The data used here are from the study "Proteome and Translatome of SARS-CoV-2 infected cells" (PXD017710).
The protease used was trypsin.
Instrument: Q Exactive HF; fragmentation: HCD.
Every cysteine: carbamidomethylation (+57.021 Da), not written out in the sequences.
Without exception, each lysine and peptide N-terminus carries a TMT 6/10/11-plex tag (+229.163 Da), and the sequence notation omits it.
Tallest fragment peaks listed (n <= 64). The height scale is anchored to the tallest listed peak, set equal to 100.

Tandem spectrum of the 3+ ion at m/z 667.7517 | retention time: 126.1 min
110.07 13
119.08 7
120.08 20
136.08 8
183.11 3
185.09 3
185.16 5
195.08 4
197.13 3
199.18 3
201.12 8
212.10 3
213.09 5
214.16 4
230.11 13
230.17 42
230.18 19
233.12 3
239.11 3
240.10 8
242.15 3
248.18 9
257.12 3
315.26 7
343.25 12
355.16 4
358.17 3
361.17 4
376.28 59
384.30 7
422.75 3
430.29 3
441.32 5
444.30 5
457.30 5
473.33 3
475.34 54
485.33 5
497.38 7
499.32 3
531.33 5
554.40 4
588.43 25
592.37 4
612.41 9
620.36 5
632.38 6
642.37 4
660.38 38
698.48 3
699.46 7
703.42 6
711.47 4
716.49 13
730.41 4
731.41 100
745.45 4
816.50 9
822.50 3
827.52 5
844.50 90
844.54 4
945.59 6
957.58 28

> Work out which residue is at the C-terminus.
That is lysine (K).

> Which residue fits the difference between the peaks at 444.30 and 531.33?
It works out to 87.03, which fits serine (S) (residue mass 87.03).

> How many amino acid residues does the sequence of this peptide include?
Length: 14 residues.

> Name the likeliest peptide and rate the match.
ITSEALLVTQQLVK
Conf.: 99%

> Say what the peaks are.
731.41: b5 | 844.50: b6 | 376.28: y1 | 475.34: y2 | 230.17: cleaved tag | 660.38: b4 | 957.58: b7 | 588.43: y3 | 716.49: y4 | 230.11: int(TQ) | 343.25: b1 | 816.50: a6 | 201.12: int(VT) | 699.46: y4-17 | 315.26: a1 | 632.38: a4 | 703.42: a5 | 945.59: y6 | 444.30: b2 | 827.52: y5-17 | 531.33: b3 | 214.16: int(QL-28) | 642.37: b4-18 | 844.54: y5 | 212.10: int(TQ-18) | 698.48: y4-18 | 358.17: int(TQQ) | 257.12: int(QQ) | 183.11: int(VT-18) | 242.15: int(QL)

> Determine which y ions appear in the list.
y1, y2, y3, y4, y5 and y6.

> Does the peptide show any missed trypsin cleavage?
None present.

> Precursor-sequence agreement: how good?
Calculated m/z 667.7502 implies an error of +2.3 ppm.